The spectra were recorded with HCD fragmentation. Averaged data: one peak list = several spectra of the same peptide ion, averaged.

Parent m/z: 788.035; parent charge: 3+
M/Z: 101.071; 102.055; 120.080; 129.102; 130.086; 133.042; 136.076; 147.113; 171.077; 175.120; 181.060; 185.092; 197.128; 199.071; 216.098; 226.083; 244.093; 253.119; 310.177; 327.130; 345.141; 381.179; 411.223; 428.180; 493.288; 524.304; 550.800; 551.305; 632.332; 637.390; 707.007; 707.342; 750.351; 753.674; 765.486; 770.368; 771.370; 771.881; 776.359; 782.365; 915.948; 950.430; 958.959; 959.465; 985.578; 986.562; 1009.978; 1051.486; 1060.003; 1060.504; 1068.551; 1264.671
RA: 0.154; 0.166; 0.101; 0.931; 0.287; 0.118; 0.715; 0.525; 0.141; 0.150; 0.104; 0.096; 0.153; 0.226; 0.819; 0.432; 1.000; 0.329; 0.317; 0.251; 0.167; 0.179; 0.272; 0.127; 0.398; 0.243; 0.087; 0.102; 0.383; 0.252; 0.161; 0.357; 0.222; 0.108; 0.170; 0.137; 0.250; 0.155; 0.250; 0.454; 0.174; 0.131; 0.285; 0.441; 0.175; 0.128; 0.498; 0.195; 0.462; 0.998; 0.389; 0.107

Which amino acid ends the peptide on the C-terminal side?
That is lysine (K).

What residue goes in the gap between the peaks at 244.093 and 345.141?
The residue matching the gap of 101.048 is threonine (T), residue mass 101.048.

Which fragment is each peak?
147.11 → y1 +K
310.18 → y2 +Y
411.22 → y3 +T
524.30 → y4 +L
637.39 → y5 +I
765.49 → y6 +K
985.58 → y8 +GY
493.29 → y8++
550.80 → y9++ +D
632.33 → y10++ +Y
771.37 → y12++ +YD
958.96 → y15++ +SC(+57.02)K
1060.00 → y17++ +TT
707.01 → y17+++
244.09 → b2 +NE
345.14 → b3 +T
129.10 → y1-H2O
130.09 → y1-NH3
950.43 → y15-NH3++
1051.49 → y17-NH3++
226.08 → b2-H2O
327.13 → b3-H2O
428.18 → b4-H2O
216.10 → a2
782.37 → p-NH3+++
102.06 → immonium E
133.04 → immonium C(cam)
136.08 → immonium Y
551.31 → y9++ 13C
707.34 → y17+++ 13C
771.88 → y12++ 13C
959.47 → y15++ 13C
1060.50 → y17++ 13C

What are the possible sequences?
NETTSC(+57.02)KYDYDGYKILTYK [firm]